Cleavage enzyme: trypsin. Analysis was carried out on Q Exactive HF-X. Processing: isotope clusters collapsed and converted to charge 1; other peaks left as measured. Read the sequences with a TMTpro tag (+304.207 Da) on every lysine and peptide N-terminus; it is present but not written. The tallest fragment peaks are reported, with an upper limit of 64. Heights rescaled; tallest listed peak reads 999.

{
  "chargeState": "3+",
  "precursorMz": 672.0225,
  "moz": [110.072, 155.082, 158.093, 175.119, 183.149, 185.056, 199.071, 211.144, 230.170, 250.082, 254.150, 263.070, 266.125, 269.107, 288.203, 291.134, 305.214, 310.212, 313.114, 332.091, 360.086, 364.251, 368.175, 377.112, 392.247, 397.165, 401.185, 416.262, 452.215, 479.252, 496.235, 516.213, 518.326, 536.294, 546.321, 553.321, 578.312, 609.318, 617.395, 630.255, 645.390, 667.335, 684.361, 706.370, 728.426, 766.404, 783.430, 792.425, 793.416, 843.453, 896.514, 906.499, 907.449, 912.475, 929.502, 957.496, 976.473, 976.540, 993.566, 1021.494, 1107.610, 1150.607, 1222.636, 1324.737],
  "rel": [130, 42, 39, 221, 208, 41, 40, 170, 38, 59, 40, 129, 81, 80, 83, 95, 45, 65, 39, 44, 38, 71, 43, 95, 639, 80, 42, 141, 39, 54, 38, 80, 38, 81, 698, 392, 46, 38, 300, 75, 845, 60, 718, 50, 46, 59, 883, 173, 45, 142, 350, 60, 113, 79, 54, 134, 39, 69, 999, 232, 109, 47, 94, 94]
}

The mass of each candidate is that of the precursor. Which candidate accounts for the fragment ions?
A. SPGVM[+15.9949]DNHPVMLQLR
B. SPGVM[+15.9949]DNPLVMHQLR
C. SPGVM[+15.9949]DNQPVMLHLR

The answer is SPGVM[+15.9949]DNPLVMHQLR, option B. Matching b and y ions: 12 for A, 16 for B and 11 for C.

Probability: 99%
Peak annotations: y8 (993.566), y6 (783.430), b4 (645.390), y5 (684.361), b3 (546.321), b1 (392.247), y4 (553.321), y7 (896.514), a4 (617.395), b7 (1021.494), y1 (175.119), int(PL-CO) (183.149), b5 (792.425), int(PL) (211.144), b6-CH4SO (843.453), y3 (416.262), b7-CH4SO (957.496), imm(H) (110.072), int(M[+15.9949]D) (263.070), b6 (907.449), y9 (1107.610), int(M[+15.9949]DN) (377.112), y10 (1222.636), y2 (288.203), int(HQ) (266.125), y4-NH3 (536.294), int(MH) (269.107), int(PGVM[+15.9949]D) (516.213), int(MHQ) (397.165), int(PGVM[+15.9949]DN) (630.255), a1 (364.251), y8-NH3 (976.540), int(PLV) (310.212), y5-NH3 (667.335), y6-NH3 (766.404), int(PLVMHQ) (706.370), int(PLVMH) (578.312), b5-CH4SO (728.426), whole tag (305.214), int(VMH) (368.175), int(PGVM[+15.9949]) (401.185), int(PG) (155.082), int(PGV) (254.150), y1-NH3 (158.093), a3 (518.326), int(VMHQ) (496.235)